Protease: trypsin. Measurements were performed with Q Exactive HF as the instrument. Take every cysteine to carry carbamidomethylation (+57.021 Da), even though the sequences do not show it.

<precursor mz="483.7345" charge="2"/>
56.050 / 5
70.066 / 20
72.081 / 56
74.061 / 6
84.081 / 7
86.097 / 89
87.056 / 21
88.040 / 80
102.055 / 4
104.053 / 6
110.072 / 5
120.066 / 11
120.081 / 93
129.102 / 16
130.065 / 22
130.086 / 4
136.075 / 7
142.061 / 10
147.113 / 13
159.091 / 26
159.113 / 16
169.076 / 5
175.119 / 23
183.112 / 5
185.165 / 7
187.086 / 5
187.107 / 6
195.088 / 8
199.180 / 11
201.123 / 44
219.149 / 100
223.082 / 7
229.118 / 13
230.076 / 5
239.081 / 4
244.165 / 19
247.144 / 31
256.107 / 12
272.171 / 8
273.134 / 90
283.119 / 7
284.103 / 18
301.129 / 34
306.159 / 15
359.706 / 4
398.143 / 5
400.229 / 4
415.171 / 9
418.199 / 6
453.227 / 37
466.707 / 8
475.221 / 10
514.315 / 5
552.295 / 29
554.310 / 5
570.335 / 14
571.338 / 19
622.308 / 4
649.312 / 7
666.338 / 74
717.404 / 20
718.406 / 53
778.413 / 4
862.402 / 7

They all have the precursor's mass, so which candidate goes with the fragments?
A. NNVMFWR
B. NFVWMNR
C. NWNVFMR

Final answer: C, NWNVFMR.

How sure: 99%
Assigned peaks: 72.081 = immonium V, 87.056 = a1, 104.053 = immonium M, 120.081 = immonium F, 159.091 = immonium W, 175.119 = y1, 219.149 = internal-VF-CO, 247.144 = internal-VF, 273.134 = a2, 283.119 = b2-H2O, 284.103 = b2-NH3, 301.129 = b2, 306.159 = y2, 398.143 = b3-NH3, 415.171 = b3, 418.199 = y6-NH3^2, 453.227 = y3, 475.221 = precursor-NH3^2, 552.295 = y4, 649.312 = y5-NH3, 666.338 = y5